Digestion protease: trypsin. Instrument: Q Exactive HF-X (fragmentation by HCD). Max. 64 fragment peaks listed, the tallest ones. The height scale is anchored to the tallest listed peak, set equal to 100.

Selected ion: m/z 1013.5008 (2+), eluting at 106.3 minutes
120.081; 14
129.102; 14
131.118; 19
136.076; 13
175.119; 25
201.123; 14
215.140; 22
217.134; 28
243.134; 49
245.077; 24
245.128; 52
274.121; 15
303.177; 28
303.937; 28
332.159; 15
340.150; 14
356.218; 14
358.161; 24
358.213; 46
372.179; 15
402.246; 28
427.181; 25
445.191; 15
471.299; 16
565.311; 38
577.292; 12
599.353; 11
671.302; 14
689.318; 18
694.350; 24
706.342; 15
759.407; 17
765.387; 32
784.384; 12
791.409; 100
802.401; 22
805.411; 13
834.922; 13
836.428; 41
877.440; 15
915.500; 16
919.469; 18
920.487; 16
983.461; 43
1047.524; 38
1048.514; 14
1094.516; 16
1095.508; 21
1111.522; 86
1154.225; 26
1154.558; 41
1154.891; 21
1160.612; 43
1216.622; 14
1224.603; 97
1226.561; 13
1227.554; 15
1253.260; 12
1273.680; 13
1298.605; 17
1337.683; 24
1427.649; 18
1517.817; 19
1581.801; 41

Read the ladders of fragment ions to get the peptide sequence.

Given a precursor m/z of 1013.5008 and a charge of 2+, the neutral mass equals 2024.987 Da.

y series | from C-terminus | start H2O + H+ (19.018):
y1 175.119: +156.101 = R
y2 303.177: +128.058 = Q
y3 402.246: +99.069 = V
y4 565.311: +163.065 = Y
y5 694.350: +129.039 = E
y6 765.387: +71.037 = A
y7 836.428: +71.041 = A
y8 983.461: +147.033 = M(+15.99)
y9 1111.522: +128.061 = Q
y10 1224.603: +113.081 = L/I
y11 1337.683: +113.080 = L/I
y13 1581.801: +244.118 = maybe F + P, or L/I + M; order not shown
Final y -> MH+: 444.19 = an unread stretch

b ladder, read from the N-terminal end, beginning with a proton (1.007):
b2 245.077: +244.070 = maybe D + E, or M(+15.99) + P; order not shown
b3 358.161: +113.084 = L/I
b4 445.191: +87.030 = S
b6 689.318: +244.127 = maybe F + P, or L/I + M; order not shown
b7 802.401: +113.083 = L/I

The steps fix [gap 244.070]LS[gap 244.127]LLQM(+15.99)AAEYVQR, where a mass stands for residues that they leave open. Any L could be I.

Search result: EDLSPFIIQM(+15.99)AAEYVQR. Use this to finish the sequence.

- ED: calculated 244.070, observed 244.070
- PF: calculated 244.121, observed 244.127
Calculated mass 2024.988 Da; observed 2024.987 Da.

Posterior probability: 0.99
Peak annotations:
ion	m/z
immonium F	120.081
immonium Y	136.076
y1	175.119
int LS	201.123
int PF-CO	217.134
b2	245.077
int PF	245.128
y2	303.177
int SPF	332.159
b3-H2O	340.150
b3	358.161
int PFI	358.213
y3	402.246
b4-H2O	427.181
b4	445.191
int PFII	471.299
y4	565.311
int PFIIQ	599.353
b6-H2O	671.302
b6	689.318
y5	694.350
y13-CH4SO++	759.407
y6	765.387
b7-H2O	784.384
y13++	791.409
b7	802.401
y14++	834.922
y7	836.428
y8-CH4SO	919.469
y8	983.461
y9-CH4SO	1047.524
y9	1111.522
y10-CH4SO	1160.612
y10	1224.603
y11	1337.683
y13-CH4SO	1517.817
y13	1581.801